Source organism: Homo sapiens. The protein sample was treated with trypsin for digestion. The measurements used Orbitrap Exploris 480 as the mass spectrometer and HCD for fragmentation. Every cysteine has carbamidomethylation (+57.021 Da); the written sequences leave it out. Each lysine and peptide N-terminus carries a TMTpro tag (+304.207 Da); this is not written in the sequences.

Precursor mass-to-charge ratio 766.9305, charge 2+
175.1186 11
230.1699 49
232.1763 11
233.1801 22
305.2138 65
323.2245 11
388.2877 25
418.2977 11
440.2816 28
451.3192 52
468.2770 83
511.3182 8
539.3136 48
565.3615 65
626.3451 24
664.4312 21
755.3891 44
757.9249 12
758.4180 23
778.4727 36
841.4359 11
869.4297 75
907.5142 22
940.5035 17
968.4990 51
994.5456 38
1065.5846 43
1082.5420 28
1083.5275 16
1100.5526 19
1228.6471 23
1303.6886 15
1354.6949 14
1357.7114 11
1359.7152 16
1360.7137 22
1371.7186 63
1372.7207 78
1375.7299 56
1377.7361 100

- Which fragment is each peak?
  - 451.3192: y1 +K
- 565.3615: y2 +N
- 664.4312: y3 +V
- 778.4727: y4 +N
- 907.5142: y5 +E
- 994.5456: y6 +S
- 1065.5846: y7 +A
- 468.2770: b1 +Y
- 539.3136: b2 +A
- 626.3451: b3 +S
- 755.3891: b4 +E
- 869.4297: b5 +N
- 968.4990: b6 +V
- 1082.5420: b7 +N
- 440.2816: a1
- 511.3182: a2
- 841.4359: a5
- 940.5035: a6
- 757.9249: precursor-H2O²⁺
- 758.4180: precursor-NH3²⁺
- 305.2138: tag ion

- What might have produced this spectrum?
  YASENVNK
Match probability: 0.99

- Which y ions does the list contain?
  y1, y2, y3, y4, y5, y6 and y7.

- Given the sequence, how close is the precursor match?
  That is an error of -1.8 ppm, since the calculated m/z is 766.9319.